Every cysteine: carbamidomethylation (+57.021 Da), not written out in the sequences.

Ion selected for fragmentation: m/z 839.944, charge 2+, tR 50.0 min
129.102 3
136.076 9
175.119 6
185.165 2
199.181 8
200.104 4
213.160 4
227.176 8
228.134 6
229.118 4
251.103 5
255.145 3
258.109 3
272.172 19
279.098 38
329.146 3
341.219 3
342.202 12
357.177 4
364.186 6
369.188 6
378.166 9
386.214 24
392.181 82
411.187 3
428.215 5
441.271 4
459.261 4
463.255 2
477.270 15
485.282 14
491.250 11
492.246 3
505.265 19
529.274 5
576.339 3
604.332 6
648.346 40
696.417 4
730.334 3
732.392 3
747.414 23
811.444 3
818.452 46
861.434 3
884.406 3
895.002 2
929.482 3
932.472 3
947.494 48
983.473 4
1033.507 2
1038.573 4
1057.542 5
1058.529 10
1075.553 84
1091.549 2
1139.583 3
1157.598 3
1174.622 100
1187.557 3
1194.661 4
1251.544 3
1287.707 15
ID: YDLIVQEAVYVNPR
Confidence in the match: 99%
Molecular formula: C77H119N19O23
Calculated mass: 1677.8726 Da
Bonds covered: 12 of 13
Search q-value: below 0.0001
Protein's organism: Cupriavidus necator
Order not fixed by the main ion series: Y1-D2
Annotated peaks: y1 = 175.12, y2 = 272.17, y3 = 386.21, y4 = 485.28, y5 = 648.35, y6 = 747.41, y7 = 818.45, y8 = 947.49, y9 = 1075.55, y10 = 1174.62, y11 = 1287.71, b2 = 279.10, b3 = 392.18, b4 = 505.27, b5 = 604.33, b6 = 732.39, b7 = 861.43, b8 = 932.47, y2-NH3 = 255.15, y3-NH3 = 369.19, y8-H2O = 929.48, y9-H2O = 1057.54, y9-NH3 = 1058.53, y9-H2O++ = 529.27, y10-NH3 = 1157.60, a2 = 251.10, a3 = 364.19, a4 = 477.27, a5 = 576.34, int IV-CO = 185.17, int LI-CO = 199.18, int IV = 213.16, int LI = 227.18, int VQ = 228.13, int DL = 229.12, int QE = 258.11, int QEA = 329.15, int IVQ = 341.22, int DLI = 342.20, int VQE = 357.18, int VQEA = 428.22, int DLIV = 441.27, Y immonium = 136.08

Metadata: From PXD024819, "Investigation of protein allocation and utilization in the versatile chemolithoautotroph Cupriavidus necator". Species of origin: Cupriavidus necator H16. Sample conditions: strain: H16 (DSM 428); genome: GCA_000009285.2; material: whole cells; setting: chemostat steady state; medium: minimal medium, ammonium limitation (fructose carbon source); dilution rate: 0.20 per hour. enzyme=trypsin. Setup: Q Exactive HF, HCD.